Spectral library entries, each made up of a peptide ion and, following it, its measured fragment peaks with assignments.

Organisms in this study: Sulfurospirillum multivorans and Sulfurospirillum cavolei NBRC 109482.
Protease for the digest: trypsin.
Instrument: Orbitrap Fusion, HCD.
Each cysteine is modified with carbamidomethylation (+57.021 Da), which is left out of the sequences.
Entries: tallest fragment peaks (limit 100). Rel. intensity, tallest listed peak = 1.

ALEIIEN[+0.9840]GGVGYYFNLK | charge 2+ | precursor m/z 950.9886
[110.071, 0.06]
[120.081, 0.13] (immonium F)
[129.102, 0.16] (y1-H2O)
[130.086, 0.05] (y1-NH3)
[136.076, 0.15] (immonium Y)
[147.113, 0.11] (y1)
[157.134, 0.29] (a2)
[159.092, 0.04]
[167.093, 0.03]
[171.113, 0.03]
[173.452, 0.29]
[175.119, 0.07]
[183.149, 0.03]
[185.092, 0.03]
[185.129, 0.59] (b2)
[185.165, 0.05]
[197.128, 0.05]
[199.180, 0.16] (internal-II-CO)
[200.139, 0.03] (internal-NL-CO)
[201.123, 0.05]
[207.113, 0.03]
[211.144, 0.03]
[213.160, 0.07]
[214.155, 0.03]
[215.139, 0.12] (internal-LE-CO)
[226.119, 0.03]
[227.175, 0.13] (internal-II)
[228.134, 0.05] (internal-NL)
[242.150, 0.07]
[243.134, 0.26] (internal-LE)
[244.093, 0.03]
[249.160, 0.04]
[258.108, 0.03]
[260.196, 0.06] (y2)
[262.118, 0.05] (internal-FN)
[284.124, 0.04]
[284.197, 0.03]
[286.176, 0.04] (a3)
[298.176, 0.03]
[298.212, 0.05]
[299.171, 0.03]
[310.212, 0.03]
[311.171, 0.03]
[312.228, 0.05]
[314.171, 1.00] (b3)
[338.207, 0.03] (internal-LEI-H2O)
[339.166, 0.03]
[355.234, 0.12]
[356.218, 0.10] (internal-LEI)
[357.212, 0.05] (y3-NH3)
[374.240, 0.13] (y3)
[381.249, 0.04]
[382.233, 0.04]
[384.155, 0.03] (internal-GYY)
[386.215, 0.03]
[399.260, 0.14] (a4)
[409.245, 0.03] (b4-H2O)
[412.183, 0.04]
[425.183, 0.03] (internal-YFN)
[427.255, 0.48] (b4)
[440.178, 0.02]
[443.213, 0.04]
[495.318, 0.03]
[497.200, 0.03]
[504.281, 0.03] (y4-NH3)
[512.344, 0.05] (a5)
[521.308, 0.15] (y4)
[540.339, 0.07] (b5)
[556.299, 0.07]
[669.382, 0.03] (b6)
[684.373, 0.17] (y5)
[729.395, 0.06]
[828.959, 0.03]
[829.452, 0.05]
[847.439, 0.05] (y6)
[904.457, 0.26] (y7)
[905.941, 0.03]
[924.479, 0.04]
[942.449, 0.03]
[966.526, 0.03]
[1003.525, 0.05] (y8)
[1037.560, 0.04]
[1060.546, 0.11] (y9)
[1117.571, 0.16] (y10)
[1232.595, 0.27] (y11)
[1246.693, 0.03]
[1247.696, 0.10]
[1248.701, 0.12]
[1252.656, 0.03]
[1310.661, 0.03]
[1343.630, 0.07] (y12-H2O)
[1344.630, 0.08] (y12-H2O 13C)
[1360.651, 0.03]
[1361.641, 0.32] (y12)
[1376.755, 0.03]
[1432.780, 0.05]
[1433.781, 0.08]
[1474.725, 0.15] (y13)
[1545.859, 0.04]
[1587.807, 0.02] (y14)
Match confidence: confident, 99%

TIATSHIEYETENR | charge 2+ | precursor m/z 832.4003
[104.489, 0.02]
[110.071, 0.11] (immonium H)
[117.054, 0.02]
[129.102, 0.04]
[136.076, 0.04] (immonium Y)
[145.097, 0.02] (internal-AT-CO)
[147.113, 0.03]
[158.092, 0.02] (y1-NH3)
[171.076, 0.02]
[173.092, 0.05] (internal-AT)
[173.453, 0.09]
[175.119, 0.10] (y1)
[185.128, 0.02] (internal-IA)
[187.144, 0.65] (a2)
[197.103, 0.02] (internal-SH-CO)
[215.139, 0.39] (b2)
[223.155, 0.04] (internal-HI-CO)
[225.098, 0.06] (internal-SH)
[228.134, 0.02]
[231.097, 0.02] (internal-ET)
[242.113, 0.03]
[251.150, 0.06] (internal-HI)
[263.150, 0.02]
[268.165, 0.02] (b3-H2O)
[272.135, 0.05] (y2-NH3)
[286.176, 0.20] (b3)
[289.162, 0.27] (y2)
[308.135, 0.02] (internal-TSH-H2O)
[326.146, 0.07] (internal-TSH)
[338.182, 0.05] (internal-SHI)
[342.202, 0.02]
[343.161, 0.02]
[369.188, 0.03]
[369.213, 0.06] (b4-H2O)
[379.172, 0.02]
[387.224, 0.05] (b4)
[397.183, 0.07] (internal-ATSH)
[418.204, 0.04] (y3)
[438.235, 0.04]
[439.229, 0.03] (internal-TSHI)
[440.214, 0.02]
[441.218, 0.02]
[456.245, 0.08] (b5-H2O)
[458.225, 0.02]
[459.227, 0.02]
[467.225, 0.03] (internal-SHIE)
[474.257, 0.03] (b5)
[482.272, 0.03]
[510.267, 0.08]
[519.252, 0.23] (y4)
[565.310, 0.06]
[568.272, 0.02]
[572.312, 0.03]
[575.294, 0.03]
[583.320, 0.15] (a6)
[586.771, 0.02] (y9-H2O++)
[593.305, 0.18] (b6-H2O)
[595.776, 0.37] (y9++)
[611.315, 0.27] (b6)
[630.286, 0.06] (y5-H2O)
[639.289, 0.17] (y10++)
[648.295, 0.15] (y5)
[680.810, 0.03] (y11-H2O++)
[689.816, 0.28] (y11++)
[696.404, 0.06] (a7)
[706.389, 0.05] (b7-H2O)
[707.324, 0.02]
[716.329, 0.12] (y12-H2O++)
[724.399, 0.20] (b7)
[725.334, 0.69] (y12++)
[781.877, 0.06] (y13++)
[782.377, 0.07] (y13++ 13C)
[792.371, 0.03]
[801.382, 0.02]
[802.374, 0.02]
[810.387, 0.05]
[811.358, 0.40] (y6)
[814.389, 0.08]
[814.474, 0.02]
[823.395, 0.30] (prec-H2O++)
[835.432, 0.02] (b8-H2O)
[853.442, 0.12] (b8)
[922.391, 0.07] (y7-H2O)
[931.417, 0.02]
[940.401, 1.00] (y7)
[1016.505, 0.04] (b9)
[1053.485, 0.76] (y8)
[1145.548, 0.06] (b10)
[1173.521, 0.02] (y9-NH3)
[1190.544, 0.44] (y9)
[1214.567, 0.02]
[1228.584, 0.02] (b11-H2O)
[1259.565, 0.03] (y10-H2O)
[1277.577, 0.38] (y10)
[1280.643, 0.03]
[1357.626, 0.03] (b12-H2O)
[1375.638, 0.03] (b12)
[1378.624, 0.20] (y11)
[1431.654, 0.02] (y12-H2O)
[1449.661, 0.28] (y12)
Match confidence: confident, 99%